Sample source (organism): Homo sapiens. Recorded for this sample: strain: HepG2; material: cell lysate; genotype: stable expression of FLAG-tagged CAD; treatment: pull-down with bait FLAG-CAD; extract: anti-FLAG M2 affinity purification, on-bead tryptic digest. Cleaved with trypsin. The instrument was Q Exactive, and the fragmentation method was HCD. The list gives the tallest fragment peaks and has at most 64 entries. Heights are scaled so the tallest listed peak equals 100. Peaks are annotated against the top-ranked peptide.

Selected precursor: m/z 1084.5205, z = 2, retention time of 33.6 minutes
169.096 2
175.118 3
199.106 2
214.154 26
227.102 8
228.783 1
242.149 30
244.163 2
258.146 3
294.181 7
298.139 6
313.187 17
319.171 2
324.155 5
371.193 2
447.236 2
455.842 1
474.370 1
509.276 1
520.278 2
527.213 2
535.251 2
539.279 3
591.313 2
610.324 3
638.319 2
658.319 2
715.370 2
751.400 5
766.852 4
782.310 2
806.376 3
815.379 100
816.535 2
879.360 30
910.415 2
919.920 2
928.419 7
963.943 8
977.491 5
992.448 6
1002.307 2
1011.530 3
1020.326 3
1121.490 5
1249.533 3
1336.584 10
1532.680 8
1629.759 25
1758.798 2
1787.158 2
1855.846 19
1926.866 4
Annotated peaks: y_1 +R (175.118), y_3 +GS (319.171), y_5 +SE (535.251), y_7 +C[+57.0215]S (782.310), y_8 +P (879.360), y_9 +L (992.448), y_10 +E (1121.490), y_11 +Q (1249.533), y_12 +S (1336.584), y_14 +PV (1532.680), y_14++ (766.852), y_15 +P (1629.759), y_15++ (815.379), y_16 +E (1758.798), y_17 +P (1855.846), y_17++ (928.419), y_18 +A (1926.866), y_18++ (963.943), b_2 +[+57.0215]-AL (242.149), b_3 +A (313.187), b_5 +PE (539.279), y_15-H2O++ (806.376), y_17-NH3++ (919.920), b_7-H2O (715.370), a_2 (214.154), AP internal (169.096), PE-CO internal (199.106), PE internal (227.102), PPV internal (294.181), APE internal (298.139), PEP internal (324.155), QEL internal (371.193), PEPPV internal (520.278)
Peptide call: [+57.0215]-ALAPEPPVSQELPC[+57.0215]SSEGSR
Assignment confidence: favoured, 70%
Neutral mass: 2167.026 Da